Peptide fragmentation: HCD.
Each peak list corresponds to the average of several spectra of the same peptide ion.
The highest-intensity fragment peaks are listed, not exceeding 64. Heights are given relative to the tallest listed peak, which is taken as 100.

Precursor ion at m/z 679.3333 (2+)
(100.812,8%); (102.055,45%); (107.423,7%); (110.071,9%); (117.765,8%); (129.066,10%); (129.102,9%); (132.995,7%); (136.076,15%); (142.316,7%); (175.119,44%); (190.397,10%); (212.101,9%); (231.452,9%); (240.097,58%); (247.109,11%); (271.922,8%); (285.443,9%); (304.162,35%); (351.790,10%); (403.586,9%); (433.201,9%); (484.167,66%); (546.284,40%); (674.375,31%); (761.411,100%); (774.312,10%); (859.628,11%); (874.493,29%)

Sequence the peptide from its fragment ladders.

With a charge of 2+, the precursor at m/z 679.3333 amounts to 1356.652 Da as a neutral molecule.

The y ions, taken from the C-terminus, build up from water plus a proton (19.018):
y1 175.119: +156.101 = R
y2 304.162: +129.043 = E
y3 433.201: +129.039 = E
y4 546.284: +113.083 = L/I
y5 674.375: +128.091 = K
y6 761.411: +87.036 = S
y7 874.493: +113.082 = L/I
What remains between the final y ion and the whole peptide (MH+)? 483.17 = an unread stretch

From a start of one proton (1.007), the b ions read from the N-terminal end:
b ion 240.097: +239.090 = an unread stretch
b ion 484.167: +244.070 = a gap that may be D + E, or M(+15.99) + P (this step gives no order)

These steps get as far as (239.090 Da)(244.070 Da)LSKLEER, leaving the gaps open. Each L may be isoleucine.

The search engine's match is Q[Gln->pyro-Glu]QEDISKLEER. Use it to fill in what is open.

239.090 Da is Q[Gln->pyro-Glu]Q, whose residues add up to 239.091.
244.070 Da is ED, whose residues add up to 244.070.
Calculated mass 1356.652 Da; observed 1356.652 Da.

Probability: 0.99
Peak assignments:
mz,ion
102.055,immonium E
175.119,y_1
212.101,a_2
240.097,b_2
304.162,y_2
433.201,y_3
484.167,b_4
546.284,y_4
674.375,y_5
761.411,y_6
874.493,y_7